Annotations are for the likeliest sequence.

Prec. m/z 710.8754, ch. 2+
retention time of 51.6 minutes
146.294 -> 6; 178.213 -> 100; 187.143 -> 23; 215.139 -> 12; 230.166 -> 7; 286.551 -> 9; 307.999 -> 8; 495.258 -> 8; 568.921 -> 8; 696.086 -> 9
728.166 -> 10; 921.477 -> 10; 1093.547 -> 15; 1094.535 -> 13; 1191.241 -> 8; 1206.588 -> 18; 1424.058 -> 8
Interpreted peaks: y6 = 921.477 | y8 = 1093.547 | y9 = 1206.588 | b2 = 215.139 | a2 = 187.143
Best hit: TIIGDFQK(+114.04)EQK (fair) or TIIGDFQKEQK(+114.04) (speculative)
The fragments leave the site open.

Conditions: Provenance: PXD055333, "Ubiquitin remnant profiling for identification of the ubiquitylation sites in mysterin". Species of origin: Homo sapiens. Sample details: strain: HEK293T; material: cells; genotype: mysterin wild type overexpression; extract: K-ε-GG ubiquitin remnant peptide enrichment. Protease for the digest: trypsin. Instrument used: Orbitrap Fusion Lumos. Fragmentation used: HCD.